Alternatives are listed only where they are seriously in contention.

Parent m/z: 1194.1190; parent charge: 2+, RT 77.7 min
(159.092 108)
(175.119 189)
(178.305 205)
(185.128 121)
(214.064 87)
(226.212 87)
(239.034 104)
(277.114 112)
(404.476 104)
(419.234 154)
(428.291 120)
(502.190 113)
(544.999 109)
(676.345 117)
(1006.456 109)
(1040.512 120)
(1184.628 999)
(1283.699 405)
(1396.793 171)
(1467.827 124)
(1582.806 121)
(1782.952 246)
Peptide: ALYAWAEDAIVPVEAIGSNIER
How sure: 0.90
Competing matches: nothing close
Error: +2.8 ppm | Backbone bonds with an ion: 9 of 21 | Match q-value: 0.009 | Stretches of unproven order: A1-L2, Y3-A4, E7-D8, P12-E21
Ion assignments:
ion	m/z
y1 +R	175.119
y11	1184.628
y12 +V	1283.699
y13 +I	1396.793
y14 +A	1467.827
y17 +AED	1782.952
b2 +AL	185.128
b4 +YA	419.234
b6 +WA	676.345
W immonium	159.092

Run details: The sample was digested using trypsin. MS/MS acquired on Orbitrap Fusion Lumos.